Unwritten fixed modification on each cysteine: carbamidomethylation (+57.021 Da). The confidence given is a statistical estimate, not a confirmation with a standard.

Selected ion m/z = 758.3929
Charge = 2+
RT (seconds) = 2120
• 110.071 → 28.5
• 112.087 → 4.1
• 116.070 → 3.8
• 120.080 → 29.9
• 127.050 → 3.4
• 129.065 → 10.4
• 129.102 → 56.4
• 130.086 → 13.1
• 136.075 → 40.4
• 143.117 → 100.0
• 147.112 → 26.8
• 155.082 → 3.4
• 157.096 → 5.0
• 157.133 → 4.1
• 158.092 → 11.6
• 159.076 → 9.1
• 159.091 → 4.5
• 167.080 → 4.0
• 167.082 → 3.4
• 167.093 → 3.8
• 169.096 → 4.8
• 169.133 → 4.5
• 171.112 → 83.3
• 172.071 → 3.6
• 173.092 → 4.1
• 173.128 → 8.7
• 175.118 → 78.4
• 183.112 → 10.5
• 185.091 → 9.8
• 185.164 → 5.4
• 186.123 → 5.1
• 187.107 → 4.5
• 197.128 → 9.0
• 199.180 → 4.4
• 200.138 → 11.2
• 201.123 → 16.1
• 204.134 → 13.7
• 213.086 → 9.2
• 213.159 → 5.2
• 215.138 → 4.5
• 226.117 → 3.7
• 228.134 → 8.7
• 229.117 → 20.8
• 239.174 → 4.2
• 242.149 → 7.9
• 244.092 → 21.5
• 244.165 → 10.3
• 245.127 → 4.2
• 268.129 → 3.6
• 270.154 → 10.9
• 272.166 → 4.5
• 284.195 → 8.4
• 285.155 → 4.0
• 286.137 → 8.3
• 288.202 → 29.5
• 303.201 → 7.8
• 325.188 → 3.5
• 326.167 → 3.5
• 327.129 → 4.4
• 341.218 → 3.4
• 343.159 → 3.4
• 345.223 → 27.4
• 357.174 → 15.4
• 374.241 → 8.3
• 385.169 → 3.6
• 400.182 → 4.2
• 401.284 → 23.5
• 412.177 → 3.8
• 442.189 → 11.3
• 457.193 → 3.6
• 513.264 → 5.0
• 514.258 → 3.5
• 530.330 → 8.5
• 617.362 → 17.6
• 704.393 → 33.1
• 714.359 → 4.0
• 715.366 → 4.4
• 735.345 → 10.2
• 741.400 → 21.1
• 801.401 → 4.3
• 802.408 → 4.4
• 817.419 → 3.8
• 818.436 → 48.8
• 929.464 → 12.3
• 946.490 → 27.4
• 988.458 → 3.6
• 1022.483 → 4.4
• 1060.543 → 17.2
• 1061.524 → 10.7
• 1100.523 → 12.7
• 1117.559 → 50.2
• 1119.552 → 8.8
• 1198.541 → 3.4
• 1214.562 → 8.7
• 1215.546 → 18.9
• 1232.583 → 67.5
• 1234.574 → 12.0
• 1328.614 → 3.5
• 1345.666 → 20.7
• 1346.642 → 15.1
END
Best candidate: AVIDGNQNSSEILR [99%]
Modified residues: none
Formula: C62H106N20O24
Matched intensity: 54%
Backbone bonds with an ion: 12 of 13
Species: Phaeodactylum tricornutum
Precursor neutral mass: 1514.771 Da
Residues whose order the peaks leave open: A1-V2
Peak labels: immonium R-NH3 = 112.09, a2 = 143.12, y1-NH3 = 158.09, b2 = 171.11, int GN = 172.07, y1 = 175.12, int VI-CO = 185.16, int ID-CO = 201.12, int VI = 213.16, int ID = 229.12, b3 = 284.20, int IDG = 286.14, y2 = 288.20, int IDGN = 400.18, y3 = 401.28, y4 = 530.33, y5 = 617.36, y6 = 704.39, y13-NH3(2+) = 714.36, y7-NH3 = 801.40, y7-NH3 13C = 802.41, y7 = 818.44, y8-NH3 = 929.46, y8 = 946.49, y9 = 1060.54, y10-NH3 = 1100.52, y10 = 1117.56, y11-H2O = 1214.56, y11-NH3 = 1215.55, y11 = 1232.58, y12 = 1345.67

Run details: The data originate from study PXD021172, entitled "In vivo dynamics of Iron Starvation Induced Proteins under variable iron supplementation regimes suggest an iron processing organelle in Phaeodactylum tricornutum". The sample was obtained from Phaeodactylum tricornutum. Sample details: material: cells. The digest was prepared with trypsin. Acquisition was done on Q Exactive Plus.